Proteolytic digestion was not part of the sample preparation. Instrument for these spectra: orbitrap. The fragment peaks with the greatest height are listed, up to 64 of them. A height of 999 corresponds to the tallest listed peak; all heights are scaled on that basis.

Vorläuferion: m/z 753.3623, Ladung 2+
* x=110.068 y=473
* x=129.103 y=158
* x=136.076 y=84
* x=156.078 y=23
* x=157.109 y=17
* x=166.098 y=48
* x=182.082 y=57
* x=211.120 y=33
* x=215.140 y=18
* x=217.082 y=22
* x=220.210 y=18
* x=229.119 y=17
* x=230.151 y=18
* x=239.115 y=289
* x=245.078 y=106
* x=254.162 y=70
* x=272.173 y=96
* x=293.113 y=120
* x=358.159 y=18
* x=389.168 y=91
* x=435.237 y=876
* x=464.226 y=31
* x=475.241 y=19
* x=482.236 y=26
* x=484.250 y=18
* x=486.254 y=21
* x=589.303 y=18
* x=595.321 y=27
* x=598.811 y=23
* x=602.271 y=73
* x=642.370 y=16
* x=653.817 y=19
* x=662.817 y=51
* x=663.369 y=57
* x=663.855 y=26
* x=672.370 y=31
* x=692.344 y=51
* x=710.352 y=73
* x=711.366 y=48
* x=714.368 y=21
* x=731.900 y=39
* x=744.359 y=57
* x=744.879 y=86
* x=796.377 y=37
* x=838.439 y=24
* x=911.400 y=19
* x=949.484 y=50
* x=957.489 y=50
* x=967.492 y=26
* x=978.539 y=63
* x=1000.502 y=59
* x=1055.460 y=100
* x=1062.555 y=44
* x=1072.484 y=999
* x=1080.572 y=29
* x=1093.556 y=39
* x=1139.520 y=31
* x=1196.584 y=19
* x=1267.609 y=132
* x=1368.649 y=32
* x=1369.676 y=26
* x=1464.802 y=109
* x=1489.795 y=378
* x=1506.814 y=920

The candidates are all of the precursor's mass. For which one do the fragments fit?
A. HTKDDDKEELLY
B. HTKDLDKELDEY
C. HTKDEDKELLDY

B - HTKDLDKELDEY.

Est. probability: 99%
Fragment matches:
239.115	b2
1267.609	y10
293.113	y2-H2O
136.076	immonium Y
710.352	b6
182.082	y1
744.359	prec-H2O++
692.344	b6-H2O
662.817	b11++
949.484	b8-H2O
1062.555	b9-H2O
796.377	y6
211.120	a2
1368.649	y11
464.226	b4-H2O
1139.520	y9
1080.572	b9
595.321	b5
482.236	b4
967.492	b8
838.439	b7
486.254	internal LDKE
475.241	b8-H2O++
653.817	b11-H2O++
911.400	y7
589.303	b10-H2O++
358.159	internal ELD
484.250	b8++